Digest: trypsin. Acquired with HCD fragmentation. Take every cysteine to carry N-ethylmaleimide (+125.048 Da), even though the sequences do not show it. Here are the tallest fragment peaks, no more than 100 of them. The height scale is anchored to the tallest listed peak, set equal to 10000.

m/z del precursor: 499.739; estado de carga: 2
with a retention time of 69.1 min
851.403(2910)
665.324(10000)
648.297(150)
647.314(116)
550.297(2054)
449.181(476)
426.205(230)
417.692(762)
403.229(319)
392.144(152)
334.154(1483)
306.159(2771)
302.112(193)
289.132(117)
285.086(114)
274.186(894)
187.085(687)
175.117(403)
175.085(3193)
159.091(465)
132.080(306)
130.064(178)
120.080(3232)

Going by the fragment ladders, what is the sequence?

Precursor at m/z 499.739 and 2+, hence neutral mass 997.463 Da.

y series, C-terminal end first, starting from the mass of water plus a proton (19.018):
y1 175.117: +156.099 = R
y2 274.186: +99.069 = V
y3 403.229: +129.043 = E
y4 550.297: +147.068 = F
y5 665.324: +115.027 = D
y6 851.403: +186.079 = W
Delta mass, final y ion to intact peptide (MH+): 147.07 = F

b-ion ladder, read starting at the N-terminus, from a single proton (1.007):
b2 334.154: +333.147 = maybe F + W; order not shown
b3 449.181: +115.027 = D

FWDFEVR matches; calculated mass 997.466 Da.

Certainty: 0.99
Fragment annotation: 120.080 imm F, 159.091 imm W, 175.117 y1, 274.186 y2, 302.112 internal WD, 306.159 a2, 334.154 b2, 392.144 internal DFE, 403.229 y3, 417.692 y6-NH3++, 426.205 y6++, 449.181 b3, 550.297 y4, 647.314 y5-H2O, 648.297 y5-NH3, 665.324 y5, 851.403 y6